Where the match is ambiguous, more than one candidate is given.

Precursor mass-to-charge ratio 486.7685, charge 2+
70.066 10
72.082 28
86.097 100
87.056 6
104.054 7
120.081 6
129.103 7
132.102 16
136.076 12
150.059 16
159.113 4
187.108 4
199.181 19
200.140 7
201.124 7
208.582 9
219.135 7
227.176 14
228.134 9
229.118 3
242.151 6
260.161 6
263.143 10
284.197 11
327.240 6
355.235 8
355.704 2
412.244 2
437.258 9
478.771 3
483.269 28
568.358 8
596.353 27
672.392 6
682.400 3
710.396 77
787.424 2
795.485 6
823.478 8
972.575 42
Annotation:
| m/z | ion |
|---|---|
| 150.059 | y(1) +M |
| 263.143 | y(2) +L |
| 483.269 | b(5) |
| 596.353 | b(6) +I |
| 710.396 | b(7) +N |
| 355.704 | b(7)^2+ |
| 823.478 | b(8) +L |
| 412.244 | b(8)^2+ |
| 568.358 | a(6) |
| 682.400 | a(7) |
| 795.485 | a(8) |
| 200.140 | internal IN-28 |
| 228.134 | internal IN |
| 70.066 | immonium P |
| 86.097 | immonium L/I |
| 87.056 | immonium N |
| 104.054 | immonium M |
Putative peptide: ARSPAINLM - confident, 99%
Error: +0.2 ppm | Intensity explained: 58% | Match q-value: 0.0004 | Taxon: Homo sapiens | Order taken from the database: A1-A5

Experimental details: The specimen is from Homo sapiens. Experimental condition: material: lung tumor tissue; clinical group: non-small cell lung carcinoma; extract: MHC class I immunoprecipitation (W6/32), eluted peptides. Prep note: protease digestion skipped. The mass spectrometer was orbitrap.